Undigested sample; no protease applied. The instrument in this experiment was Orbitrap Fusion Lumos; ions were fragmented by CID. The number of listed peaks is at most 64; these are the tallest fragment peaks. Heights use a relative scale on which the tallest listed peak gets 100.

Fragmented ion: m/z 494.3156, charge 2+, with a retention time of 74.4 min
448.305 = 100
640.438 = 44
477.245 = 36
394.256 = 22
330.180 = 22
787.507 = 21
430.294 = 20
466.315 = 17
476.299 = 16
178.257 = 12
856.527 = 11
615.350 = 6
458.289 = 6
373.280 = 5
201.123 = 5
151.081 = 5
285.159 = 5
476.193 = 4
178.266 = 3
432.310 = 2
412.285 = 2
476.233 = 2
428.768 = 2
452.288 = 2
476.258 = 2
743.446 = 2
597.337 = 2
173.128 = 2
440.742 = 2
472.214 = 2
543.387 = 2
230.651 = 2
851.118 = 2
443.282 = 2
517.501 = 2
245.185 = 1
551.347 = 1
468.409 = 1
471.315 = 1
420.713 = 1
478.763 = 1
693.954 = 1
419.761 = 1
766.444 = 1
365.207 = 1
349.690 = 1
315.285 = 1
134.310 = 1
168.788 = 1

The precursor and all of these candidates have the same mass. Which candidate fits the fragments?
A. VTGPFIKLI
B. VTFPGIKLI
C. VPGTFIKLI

Option B. Matched b and y ion counts: 9 for A, 11 for B and 6 for C.

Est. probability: 99%
Peak assignments: y2 +LI (245.19); y3 +K (373.28); y5 +GI (543.39); y6 +P (640.44); y7 +F (787.51); y7²⁺ (394.26); b2 +VT (201.12); b6 (615.35); b7 +K (743.45); b8 +L (856.53); b8²⁺ (428.77); b3-H2O (330.18); b6-H2O (597.34); b8-H2O²⁺ (419.76); a2 (173.13)